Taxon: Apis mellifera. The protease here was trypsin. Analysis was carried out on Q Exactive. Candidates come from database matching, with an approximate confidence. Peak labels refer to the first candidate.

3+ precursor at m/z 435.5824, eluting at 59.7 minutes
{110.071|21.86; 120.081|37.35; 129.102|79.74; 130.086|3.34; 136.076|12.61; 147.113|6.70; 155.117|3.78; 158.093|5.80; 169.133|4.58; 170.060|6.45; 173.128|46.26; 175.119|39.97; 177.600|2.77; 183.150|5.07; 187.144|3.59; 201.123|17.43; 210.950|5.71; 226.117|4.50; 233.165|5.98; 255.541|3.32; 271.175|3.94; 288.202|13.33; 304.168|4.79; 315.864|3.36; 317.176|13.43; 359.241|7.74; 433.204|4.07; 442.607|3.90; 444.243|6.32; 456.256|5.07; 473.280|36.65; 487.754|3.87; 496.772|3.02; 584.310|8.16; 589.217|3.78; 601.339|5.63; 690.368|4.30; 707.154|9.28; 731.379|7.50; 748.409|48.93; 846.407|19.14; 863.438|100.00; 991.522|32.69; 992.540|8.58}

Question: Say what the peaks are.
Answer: 175.12: y1 +R, 288.20: y2 +I, 359.24: y3 +A, 473.28: y4 +N, 601.34: y5 +Q, 748.41: y6 +F, 863.44: y7 +D, 991.52: y8 +K, 201.12: b2 +LS, 158.09: y1-NH3, 271.18: y2-NH3, 456.26: y4-NH3, 584.31: y5-NH3, 731.38: y6-NH3, 846.41: y7-NH3, 487.75: y8-NH3^2+, 173.13: a2, 444.24: SIKD internal, 120.08: F immonium

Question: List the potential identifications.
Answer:
- LSIKDFQNAIR (confidence 0.99)